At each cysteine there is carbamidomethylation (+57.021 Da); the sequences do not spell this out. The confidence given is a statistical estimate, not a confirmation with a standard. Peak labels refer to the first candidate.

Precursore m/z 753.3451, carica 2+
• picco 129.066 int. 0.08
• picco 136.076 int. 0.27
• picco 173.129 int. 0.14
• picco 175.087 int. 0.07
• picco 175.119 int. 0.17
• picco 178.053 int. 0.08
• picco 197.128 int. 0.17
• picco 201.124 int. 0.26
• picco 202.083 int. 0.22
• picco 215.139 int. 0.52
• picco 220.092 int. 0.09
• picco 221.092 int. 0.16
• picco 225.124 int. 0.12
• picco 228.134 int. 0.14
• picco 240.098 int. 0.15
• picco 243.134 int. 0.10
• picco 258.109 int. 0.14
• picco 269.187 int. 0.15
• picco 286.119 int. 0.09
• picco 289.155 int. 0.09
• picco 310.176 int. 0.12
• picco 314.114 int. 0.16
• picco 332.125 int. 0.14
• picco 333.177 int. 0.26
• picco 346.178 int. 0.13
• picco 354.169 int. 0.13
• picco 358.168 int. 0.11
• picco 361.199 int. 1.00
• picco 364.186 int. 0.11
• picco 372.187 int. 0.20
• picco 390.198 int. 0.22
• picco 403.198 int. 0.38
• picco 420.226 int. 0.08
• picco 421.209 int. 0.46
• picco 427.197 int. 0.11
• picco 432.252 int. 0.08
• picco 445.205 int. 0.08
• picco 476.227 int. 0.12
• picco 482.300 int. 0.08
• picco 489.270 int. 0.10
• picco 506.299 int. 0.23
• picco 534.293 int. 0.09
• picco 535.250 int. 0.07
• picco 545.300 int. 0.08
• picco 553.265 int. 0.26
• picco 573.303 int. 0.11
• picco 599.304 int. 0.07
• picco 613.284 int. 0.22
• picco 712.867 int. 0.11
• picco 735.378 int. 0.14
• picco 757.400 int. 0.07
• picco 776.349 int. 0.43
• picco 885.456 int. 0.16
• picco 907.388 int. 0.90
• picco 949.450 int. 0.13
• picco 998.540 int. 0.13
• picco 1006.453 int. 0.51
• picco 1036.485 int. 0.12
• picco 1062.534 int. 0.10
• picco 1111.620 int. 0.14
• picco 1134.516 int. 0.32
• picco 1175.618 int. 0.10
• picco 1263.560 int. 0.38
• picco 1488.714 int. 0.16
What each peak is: 175.119 [y1 +R], 361.199 [y2 +W], 476.227 [y3 +D], 613.284 [y4 +H], 776.349 [y5 +Y], 907.388 [y6 +M], 1006.453 [y7 +V], 1134.516 [y8 +Q], 1263.560 [y9 +E], 243.134 [b2 +EI], 599.304 [b5 +EQV], 225.124 [b2-H2O], 354.169 [b3-H2O], 215.139 [a2], 228.134 [QV internal], 240.098 [EQ-H2O internal], 258.109 [EQ internal], 136.076 [immonium Y]
Candidate sequences: {"EIEQVMYHDWR": 0.99}
Elemental formula: C67H96N18O20S
Calculated monoisotopic mass: 1504.6769 Da
Error: -0.8 ppm
From protein: Small ribosomal subunit protein mS34 (Mrps34, Q9JIK9)
Location: 130-140
Taxon: Mus musculus
Precursor neutral mass: 1504.676 Da
Residues whose order the peaks leave open: E1-I2

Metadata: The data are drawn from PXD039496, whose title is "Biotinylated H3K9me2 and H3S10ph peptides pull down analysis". The origin of the sample is Mus musculus. Mouse spermatogonial stem cells were differentiated in vitro for 48 h by co-culture with testicular somatic cells, and lysates were used for pull-down with biotinylated histone H3 peptides. Unmodified H3, H3K9me2 and H3S10ph peptide baits (three replicates each) were compared to identify modification-specific binding proteins. Sample conditions: strain: EGFP-SSC cell line; material: spermatogonial stem cell lysate; time: 48 h differentiation co-culture; extract: biotin-streptavidin peptide pull-down, on-bead digest. Digest: trypsin. Spectrometer: Orbitrap Fusion Lumos. Processing: isotope clusters collapsed and converted to charge 1; other peaks left as measured.